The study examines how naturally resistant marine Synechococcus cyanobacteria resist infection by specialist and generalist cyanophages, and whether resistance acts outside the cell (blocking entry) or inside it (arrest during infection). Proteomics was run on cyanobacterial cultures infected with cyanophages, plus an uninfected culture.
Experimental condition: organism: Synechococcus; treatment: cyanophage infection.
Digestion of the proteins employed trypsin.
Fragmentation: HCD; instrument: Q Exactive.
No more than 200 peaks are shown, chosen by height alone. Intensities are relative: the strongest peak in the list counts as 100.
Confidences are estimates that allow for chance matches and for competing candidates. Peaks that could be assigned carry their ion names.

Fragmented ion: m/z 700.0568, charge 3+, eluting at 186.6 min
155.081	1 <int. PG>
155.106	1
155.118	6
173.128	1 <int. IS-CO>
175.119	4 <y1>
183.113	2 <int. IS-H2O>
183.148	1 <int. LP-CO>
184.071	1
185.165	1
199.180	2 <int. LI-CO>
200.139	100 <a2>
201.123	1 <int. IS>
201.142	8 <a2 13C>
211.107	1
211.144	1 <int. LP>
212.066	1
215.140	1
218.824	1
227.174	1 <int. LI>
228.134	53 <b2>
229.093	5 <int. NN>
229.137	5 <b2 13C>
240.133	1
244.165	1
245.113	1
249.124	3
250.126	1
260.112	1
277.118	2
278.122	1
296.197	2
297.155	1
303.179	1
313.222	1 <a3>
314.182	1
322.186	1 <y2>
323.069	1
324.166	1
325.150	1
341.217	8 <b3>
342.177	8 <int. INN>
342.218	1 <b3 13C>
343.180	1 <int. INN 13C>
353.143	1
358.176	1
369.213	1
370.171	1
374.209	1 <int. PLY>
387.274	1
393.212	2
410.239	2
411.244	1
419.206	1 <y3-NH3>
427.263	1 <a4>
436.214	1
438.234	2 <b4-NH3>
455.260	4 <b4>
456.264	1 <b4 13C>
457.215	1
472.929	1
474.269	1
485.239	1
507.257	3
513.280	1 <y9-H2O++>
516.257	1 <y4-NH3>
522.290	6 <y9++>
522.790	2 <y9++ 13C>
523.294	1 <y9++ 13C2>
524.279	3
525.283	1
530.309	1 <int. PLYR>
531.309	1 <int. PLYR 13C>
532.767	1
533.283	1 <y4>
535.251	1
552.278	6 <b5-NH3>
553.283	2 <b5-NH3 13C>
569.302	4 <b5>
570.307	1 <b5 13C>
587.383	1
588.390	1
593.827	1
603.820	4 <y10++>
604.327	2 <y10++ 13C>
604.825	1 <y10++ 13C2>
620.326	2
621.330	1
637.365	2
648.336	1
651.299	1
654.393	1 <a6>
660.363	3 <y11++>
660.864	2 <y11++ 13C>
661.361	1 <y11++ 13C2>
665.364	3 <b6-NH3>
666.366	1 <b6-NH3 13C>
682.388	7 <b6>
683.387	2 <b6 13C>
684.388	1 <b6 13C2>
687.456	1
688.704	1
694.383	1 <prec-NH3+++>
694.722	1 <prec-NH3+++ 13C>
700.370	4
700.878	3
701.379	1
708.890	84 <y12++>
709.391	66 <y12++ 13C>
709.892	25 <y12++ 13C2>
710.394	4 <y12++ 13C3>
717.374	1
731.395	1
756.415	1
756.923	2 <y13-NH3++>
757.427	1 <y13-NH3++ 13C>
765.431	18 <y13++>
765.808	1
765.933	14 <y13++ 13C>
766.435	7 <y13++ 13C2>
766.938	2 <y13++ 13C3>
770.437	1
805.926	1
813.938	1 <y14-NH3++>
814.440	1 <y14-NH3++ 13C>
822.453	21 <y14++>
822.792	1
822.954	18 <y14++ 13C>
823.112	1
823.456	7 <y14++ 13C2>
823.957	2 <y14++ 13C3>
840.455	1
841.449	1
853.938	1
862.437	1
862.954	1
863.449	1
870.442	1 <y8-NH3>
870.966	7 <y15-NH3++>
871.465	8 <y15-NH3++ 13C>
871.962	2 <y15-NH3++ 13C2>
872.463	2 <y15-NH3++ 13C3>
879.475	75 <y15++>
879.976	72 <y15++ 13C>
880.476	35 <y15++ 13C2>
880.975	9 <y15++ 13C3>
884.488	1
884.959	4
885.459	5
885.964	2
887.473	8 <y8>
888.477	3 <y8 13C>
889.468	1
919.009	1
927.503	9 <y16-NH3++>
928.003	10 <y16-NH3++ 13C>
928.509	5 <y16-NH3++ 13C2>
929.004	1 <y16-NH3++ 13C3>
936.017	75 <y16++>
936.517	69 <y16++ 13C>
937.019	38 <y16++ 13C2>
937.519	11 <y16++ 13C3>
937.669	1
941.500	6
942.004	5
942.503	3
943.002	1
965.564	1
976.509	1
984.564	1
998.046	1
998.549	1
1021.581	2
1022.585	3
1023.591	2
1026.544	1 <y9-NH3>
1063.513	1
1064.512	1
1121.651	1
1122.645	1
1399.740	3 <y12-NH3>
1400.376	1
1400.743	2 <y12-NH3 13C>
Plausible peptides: {"(+57.02)-GLINNLPLYRPGISPNFR": 0.55}
Measured neutral mass: 2097.149 Da